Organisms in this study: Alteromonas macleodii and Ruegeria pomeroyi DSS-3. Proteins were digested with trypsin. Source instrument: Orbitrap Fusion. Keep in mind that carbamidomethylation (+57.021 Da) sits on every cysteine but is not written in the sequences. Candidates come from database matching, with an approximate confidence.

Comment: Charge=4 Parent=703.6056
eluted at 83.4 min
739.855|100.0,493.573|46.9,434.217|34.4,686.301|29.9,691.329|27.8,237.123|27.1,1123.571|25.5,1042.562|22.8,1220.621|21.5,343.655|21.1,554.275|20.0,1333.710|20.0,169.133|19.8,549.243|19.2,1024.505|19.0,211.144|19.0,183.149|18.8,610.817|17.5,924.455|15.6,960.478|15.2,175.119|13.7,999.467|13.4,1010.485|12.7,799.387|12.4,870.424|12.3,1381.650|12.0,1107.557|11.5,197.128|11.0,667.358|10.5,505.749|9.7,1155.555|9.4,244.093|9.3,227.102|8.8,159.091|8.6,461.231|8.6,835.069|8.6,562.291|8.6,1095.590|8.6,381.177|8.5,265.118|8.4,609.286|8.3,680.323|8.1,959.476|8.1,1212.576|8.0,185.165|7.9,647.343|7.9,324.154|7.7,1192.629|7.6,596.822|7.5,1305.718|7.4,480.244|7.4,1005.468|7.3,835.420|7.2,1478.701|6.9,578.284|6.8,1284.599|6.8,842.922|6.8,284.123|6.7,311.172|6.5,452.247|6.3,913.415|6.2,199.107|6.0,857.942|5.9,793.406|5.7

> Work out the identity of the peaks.
175.119 = y(1), 434.217 = y(4), 549.243 = y(5), 686.301 = y(6), 343.655 = y(6)(2+), 799.387 = y(7), 870.424 = y(8), 999.467 = y(9), 1155.555 = y(11), 578.284 = y(11)(2+), 1284.599 = y(12), 1381.650 = y(13), 691.329 = y(13)(2+), 1478.701 = y(14), 739.855 = y(14)(2+), 493.573 = y(14)(3+), 211.144 = b(2), 1123.571 = b(10), 562.291 = b(10)(2+), 1220.621 = b(11), 610.817 = b(11)(2+), 1333.710 = b(12), 667.358 = b(12)(2+), 793.406 = b(22)(3+), 183.149 = a(2), 1192.629 = a(11), 1305.718 = a(12), 169.133 = PV-CO internal, 197.128 = PV internal, 199.107 = PT internal, 227.102 = EP internal, 244.093 = DGA internal, 284.123 = PEG internal, 311.172 = PVN internal, 324.154 = PPE internal, 381.177 = PPEG internal, 480.244 = PPEGV internal, 609.286 = PPEGVE internal

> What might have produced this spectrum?
LPVNTDRPTEPLPPEGVEAIHDGAMR
ID confidence: 99%
Also possible: none close

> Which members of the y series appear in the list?
y1, y4, y5, y6, y7, y8, y9, y11, y12, y13 and y14.

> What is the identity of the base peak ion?
The peak at m/z 739.855 is the ion y(14)(2+), which here means the last 14 residues (PPEGVEAIHDGAMR), charge 2+.